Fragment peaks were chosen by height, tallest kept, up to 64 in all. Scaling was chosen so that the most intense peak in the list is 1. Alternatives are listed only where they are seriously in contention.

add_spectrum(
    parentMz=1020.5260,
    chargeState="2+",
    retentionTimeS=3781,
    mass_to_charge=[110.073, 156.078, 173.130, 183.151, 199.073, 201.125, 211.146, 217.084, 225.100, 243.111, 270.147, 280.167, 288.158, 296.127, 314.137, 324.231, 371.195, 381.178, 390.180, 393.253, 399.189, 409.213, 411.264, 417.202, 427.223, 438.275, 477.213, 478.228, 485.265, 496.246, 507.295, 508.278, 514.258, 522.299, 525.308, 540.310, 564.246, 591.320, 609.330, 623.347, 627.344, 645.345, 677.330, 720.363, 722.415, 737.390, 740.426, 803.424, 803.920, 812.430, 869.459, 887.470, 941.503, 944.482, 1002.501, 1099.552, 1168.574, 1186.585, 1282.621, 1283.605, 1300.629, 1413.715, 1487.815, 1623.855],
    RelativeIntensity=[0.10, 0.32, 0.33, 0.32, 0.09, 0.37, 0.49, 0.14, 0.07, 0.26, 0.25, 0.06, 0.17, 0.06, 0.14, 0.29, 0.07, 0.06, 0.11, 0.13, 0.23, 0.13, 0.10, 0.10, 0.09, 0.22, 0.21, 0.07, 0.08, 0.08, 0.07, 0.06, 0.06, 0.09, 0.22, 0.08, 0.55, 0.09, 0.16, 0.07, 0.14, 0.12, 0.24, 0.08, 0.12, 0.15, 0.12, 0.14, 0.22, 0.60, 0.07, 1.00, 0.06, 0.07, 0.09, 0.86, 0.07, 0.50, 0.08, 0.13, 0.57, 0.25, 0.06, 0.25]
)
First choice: SLSEPLLNSPDPLLSSFSH
Chance of being right: 0.99
Modifications: none
Formula: C91H142N22O31
Monoisotopic mass: 2039.0211 Da
Precursor error: +8.0 ppm
Explained intensity: 88%
Cleavages seen: 16 of 18
Peak assignments:
* 110.07 = imm(H)
* 156.08 = y1
* 173.13 = a2
* 183.15 = internal PL-28
* 199.07 = internal SE-18
* 201.13 = b2
* 211.15 = internal PL
* 217.08 = internal SE
* 225.10 = y2-18
* 243.11 = y2
* 270.15 = b3-18
* 288.16 = b3
* 296.13 = internal SEP-18
* 314.14 = internal SEP
* 324.23 = internal PLL
* 390.18 = y3
* 399.19 = b4-18
* 411.26 = internal PLLS
* 417.20 = b4
* 427.22 = internal LSEP
* 438.28 = internal PLLN
* 477.21 = y4
* 496.25 = b5-18
* 514.26 = b5
* 525.31 = internal PLLNS
* 564.25 = y5
* 609.33 = b6-18
* 623.35 = internal PDPLLS
* 627.34 = b6
* 677.33 = y6
* 722.42 = b7-18
* 740.43 = b7
* 803.42 = y15-18^2
* 803.92 = y15-17^2
* 812.43 = y15^2
* 869.46 = y8-18
* 887.47 = y8
* 941.50 = b9
* 1002.50 = y9
* 1099.55 = y10
* 1168.57 = y11-18
* 1186.59 = y11
* 1282.62 = y12-18
* 1283.61 = y12-17
* 1300.63 = y12
* 1413.72 = y13
* 1623.86 = y15

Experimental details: Sample: Homo sapiens. Peptides were fragmented with HCD.